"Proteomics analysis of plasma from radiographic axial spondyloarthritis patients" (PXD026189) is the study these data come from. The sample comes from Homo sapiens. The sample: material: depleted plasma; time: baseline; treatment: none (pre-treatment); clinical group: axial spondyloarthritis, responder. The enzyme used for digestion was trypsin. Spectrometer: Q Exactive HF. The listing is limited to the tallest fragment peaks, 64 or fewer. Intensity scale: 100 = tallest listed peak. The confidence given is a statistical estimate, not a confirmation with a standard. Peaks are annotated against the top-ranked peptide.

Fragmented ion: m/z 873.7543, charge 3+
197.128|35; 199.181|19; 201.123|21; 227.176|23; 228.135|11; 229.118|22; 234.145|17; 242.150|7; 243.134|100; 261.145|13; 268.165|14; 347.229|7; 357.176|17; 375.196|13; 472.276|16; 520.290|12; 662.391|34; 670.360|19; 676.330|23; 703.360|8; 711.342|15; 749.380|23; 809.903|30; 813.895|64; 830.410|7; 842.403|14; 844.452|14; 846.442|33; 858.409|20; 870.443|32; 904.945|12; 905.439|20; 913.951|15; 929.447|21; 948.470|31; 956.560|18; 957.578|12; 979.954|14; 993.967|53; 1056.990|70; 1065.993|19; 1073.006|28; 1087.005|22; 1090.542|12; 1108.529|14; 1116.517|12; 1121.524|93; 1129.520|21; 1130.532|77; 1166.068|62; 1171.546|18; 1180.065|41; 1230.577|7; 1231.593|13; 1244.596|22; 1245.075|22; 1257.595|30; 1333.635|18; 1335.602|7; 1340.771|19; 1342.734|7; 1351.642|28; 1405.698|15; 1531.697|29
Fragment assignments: {"201.123": "internal-IS", "229.118": "internal-LD", "243.134": "y2-H2O+", "261.145": "y2+", "670.360": "b5+", "749.380": "b13++", "813.895": "b14++", "870.443": "b15++", "904.945": "b16-H2O++", "905.439": "b16-NH3++", "913.951": "b16++", "993.967": "b17++", "1087.005": "b18++", "1090.542": "b8+", "1121.524": "b19-H2O++", "1129.520": "b9-H2O+", "1130.532": "b19++", "1171.546": "b20-NH3++", "1180.065": "b20++", "1244.596": "b10+"}
Peptide matches:
- ERRLDYQEGPPGVEISC[+57.0215]WSVEL: 99%
Explained intensity: 44%; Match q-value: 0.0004; Organism: Homo sapiens; Precursor neutral mass: 2618.241 Da; Order not fixed by the main ion series: E1-D5, Y6-E8, G9-P10, P11-V13, E21-L22